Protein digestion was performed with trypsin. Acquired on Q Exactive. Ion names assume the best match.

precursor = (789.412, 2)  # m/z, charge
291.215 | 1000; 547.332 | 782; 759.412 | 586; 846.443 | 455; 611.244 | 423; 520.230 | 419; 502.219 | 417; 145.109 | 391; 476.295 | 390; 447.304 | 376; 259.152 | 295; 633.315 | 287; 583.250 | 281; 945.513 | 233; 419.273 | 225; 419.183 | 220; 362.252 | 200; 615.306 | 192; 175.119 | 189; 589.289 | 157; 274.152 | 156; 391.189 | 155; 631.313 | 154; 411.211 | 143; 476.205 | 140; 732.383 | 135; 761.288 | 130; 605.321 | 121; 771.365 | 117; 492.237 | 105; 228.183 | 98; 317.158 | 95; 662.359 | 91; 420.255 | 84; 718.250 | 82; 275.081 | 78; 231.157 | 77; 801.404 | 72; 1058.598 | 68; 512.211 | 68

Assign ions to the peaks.
291.215: y_1
547.332: y_5
759.412: y_7
846.443: y_8
520.230: b_3
502.219: b_3-H2O
145.109: intact tag
476.295: y_4
259.152: b_1
633.315: b_4
945.513: y_9
419.273: y_3
419.183: b_2
362.252: y_2
615.306: b_4-H2O
391.189: a_2
732.383: b_5
605.321: a_4
492.237: a_3
662.359: y_6
231.157: a_1
801.404: b_6-H2O
1058.598: y_10

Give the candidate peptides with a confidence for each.
(+144.10)-NC(+57.02)TIVSPDAGGAK(+144.10) (confidence 99%)

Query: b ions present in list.
b1, b2, b3, b4 and b5.

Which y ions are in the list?
y1, y2, y3, y4, y5, y6, y7, y8, y9 and y10.

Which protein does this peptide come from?
Ribose-phosphate pyrophosphokinase 1 (Prps1, Q9D7G0), residues 164 to 176; the same sequence is also encoded elsewhere (other genes: 2).